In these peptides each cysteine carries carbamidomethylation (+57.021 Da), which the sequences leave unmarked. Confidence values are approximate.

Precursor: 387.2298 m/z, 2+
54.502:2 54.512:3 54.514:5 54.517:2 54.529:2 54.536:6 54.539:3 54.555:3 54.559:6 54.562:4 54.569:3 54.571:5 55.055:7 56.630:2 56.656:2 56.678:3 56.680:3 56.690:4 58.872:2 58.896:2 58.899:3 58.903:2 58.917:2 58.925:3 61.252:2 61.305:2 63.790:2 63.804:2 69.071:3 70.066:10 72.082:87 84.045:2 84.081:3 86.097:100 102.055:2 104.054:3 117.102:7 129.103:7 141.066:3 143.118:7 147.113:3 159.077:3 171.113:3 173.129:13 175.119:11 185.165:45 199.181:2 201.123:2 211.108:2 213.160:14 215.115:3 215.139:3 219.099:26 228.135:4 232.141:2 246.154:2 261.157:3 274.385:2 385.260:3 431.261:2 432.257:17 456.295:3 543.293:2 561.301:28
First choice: VLESIGR (75%) or something else (25%)
Observed mass: 772.445 Da
Explained peaks: y1 at 175.119, y2 at 232.141, y4 at 432.257, y5 at 561.301, b2 at 213.160, y2-NH3 at 215.115, y5-H2O at 543.293, a2 at 185.165, internal IG-CO at 143.118, internal IG at 171.113, internal SI-CO at 173.129, internal SI at 201.123, immonium V at 72.082, immonium E-H2O at 84.045, immonium L/I at 86.097, immonium E at 102.055

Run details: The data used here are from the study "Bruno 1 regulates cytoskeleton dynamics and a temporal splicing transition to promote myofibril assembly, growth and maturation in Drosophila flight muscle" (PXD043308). The sample was prepared from Drosophila melanogaster. Sample details: material: flight muscle. Proteolysis: trypsin. Setup: Q Exactive HF, HCD.